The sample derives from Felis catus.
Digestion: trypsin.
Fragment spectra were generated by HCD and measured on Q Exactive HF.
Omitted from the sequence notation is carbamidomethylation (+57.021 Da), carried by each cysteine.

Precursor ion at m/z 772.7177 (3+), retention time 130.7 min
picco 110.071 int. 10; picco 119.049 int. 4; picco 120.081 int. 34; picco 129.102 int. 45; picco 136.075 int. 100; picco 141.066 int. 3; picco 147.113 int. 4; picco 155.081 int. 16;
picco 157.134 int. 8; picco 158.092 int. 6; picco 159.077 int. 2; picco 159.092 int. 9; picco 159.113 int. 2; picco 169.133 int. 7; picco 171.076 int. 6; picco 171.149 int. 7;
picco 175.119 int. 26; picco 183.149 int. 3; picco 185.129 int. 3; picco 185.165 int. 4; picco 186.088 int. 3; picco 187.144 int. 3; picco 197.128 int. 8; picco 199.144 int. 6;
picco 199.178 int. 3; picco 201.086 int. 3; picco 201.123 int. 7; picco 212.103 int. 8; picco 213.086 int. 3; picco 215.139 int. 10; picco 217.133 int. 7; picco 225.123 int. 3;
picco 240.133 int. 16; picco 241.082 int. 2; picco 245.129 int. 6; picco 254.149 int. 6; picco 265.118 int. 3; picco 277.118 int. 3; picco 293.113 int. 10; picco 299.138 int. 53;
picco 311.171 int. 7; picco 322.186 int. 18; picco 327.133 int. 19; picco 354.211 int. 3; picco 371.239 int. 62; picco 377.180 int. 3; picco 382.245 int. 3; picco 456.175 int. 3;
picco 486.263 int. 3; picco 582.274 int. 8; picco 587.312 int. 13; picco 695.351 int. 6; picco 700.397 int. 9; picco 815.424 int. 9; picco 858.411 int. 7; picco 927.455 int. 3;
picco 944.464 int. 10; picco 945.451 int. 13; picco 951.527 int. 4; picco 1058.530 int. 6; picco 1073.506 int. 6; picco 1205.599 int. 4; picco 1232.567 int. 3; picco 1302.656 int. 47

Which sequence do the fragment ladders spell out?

From precursor m/z 772.7177 and charge 3+, the neutral mass comes to 2315.131 Da.

The y series is read from the C-terminus and starts from water plus a proton (19.018):
y1 175.119: +156.101 = R
y2 322.186: +147.067 = F
y4 582.274: +260.088 = a gap, perhaps E + M
y5 695.351: +113.077 = L/I
y6 858.411: +163.060 = Y
y7 945.451: +87.040 = S
y8 1058.530: +113.079 = L/I
y9 1205.599: +147.069 = F
y10 1302.656: +97.057 = P
MH+ exceeds the last y ion by 1013.48, corresponding to a stretch of undetermined residues

b ladder, starting at 1.007 for a proton, read from the N-terminus:
b2 327.133: +326.126 = a gap consistent with Y + Y
b3 456.175: +129.042 = E

The complement of y 1302.656 lies 558.31 from b 456.175: a stretch of undetermined residues

The steps fix <gap 326.126>E<gap 558.31>PFLSYL<gap 260.088>FR, where a mass stands for residues that they leave open. L stands for leucine or isoleucine, which have the same mass.

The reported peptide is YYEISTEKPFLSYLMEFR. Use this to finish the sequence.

Gap 326.126 -> YY (326.127)
Gap 558.31 -> ISTEK (558.301)
Gap 260.088 -> ME (260.083)
Its calculated mass is 2315.118 Da, and the precursor gives 2315.131.

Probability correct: 99%
Annotation: 175.119 (y1), 322.186 (y2), 582.274 (y4), 695.351 (y5), 858.411 (y6), 945.451 (y7), 1058.530 (y8), 1205.599 (y9), 1302.656 (y10), 327.133 (b2), 456.175 (b3), 158.092 (y1-NH3), 299.138 (a2), 201.123 (internal IS), 217.133 (internal PF-CO), 245.129 (internal PF), 265.118 (internal YE-CO), 277.118 (internal EF), 293.113 (internal YE), 120.081 (immonium F), 136.075 (immonium Y)